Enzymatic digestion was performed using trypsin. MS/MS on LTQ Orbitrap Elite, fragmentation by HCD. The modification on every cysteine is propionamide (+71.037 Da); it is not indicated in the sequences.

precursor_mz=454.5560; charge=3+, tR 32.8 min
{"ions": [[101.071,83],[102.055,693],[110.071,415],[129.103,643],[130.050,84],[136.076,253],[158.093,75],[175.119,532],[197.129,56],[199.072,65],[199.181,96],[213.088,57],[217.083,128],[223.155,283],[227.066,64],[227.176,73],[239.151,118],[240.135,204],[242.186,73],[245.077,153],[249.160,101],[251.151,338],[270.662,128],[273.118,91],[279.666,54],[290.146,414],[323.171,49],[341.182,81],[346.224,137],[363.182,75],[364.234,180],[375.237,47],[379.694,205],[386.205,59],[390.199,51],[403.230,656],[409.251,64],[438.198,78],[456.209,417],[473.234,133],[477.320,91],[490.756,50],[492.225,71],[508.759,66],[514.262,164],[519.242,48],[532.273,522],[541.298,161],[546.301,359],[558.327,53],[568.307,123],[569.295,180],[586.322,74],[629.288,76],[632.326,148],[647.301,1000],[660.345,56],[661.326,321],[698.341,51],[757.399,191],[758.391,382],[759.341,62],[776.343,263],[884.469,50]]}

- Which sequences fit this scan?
  QKTDLEDELDR (99%)

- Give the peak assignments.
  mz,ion
101.071,a1+
102.055,imm. E
158.093,y1-NH3+
175.119,y1+
199.072,int TD-H2O
217.083,int TD
227.066,int ED-H2O
239.151,b2-H2O+
240.135,b2-NH3+
245.077,int ED
273.118,y2-NH3+
290.146,y2+
341.182,b3-NH3+
386.205,y3-NH3+
403.230,y3+
456.209,b4-NH3+
473.234,b4+
514.262,y4-H2O+
532.273,y4+
558.327,a5+
568.307,b5-H2O+
569.295,b5-NH3+
586.322,b5+
629.288,y5-H2O+
647.301,y5+
698.341,b6-NH3+
776.343,y6+

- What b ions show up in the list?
  b4 and b5.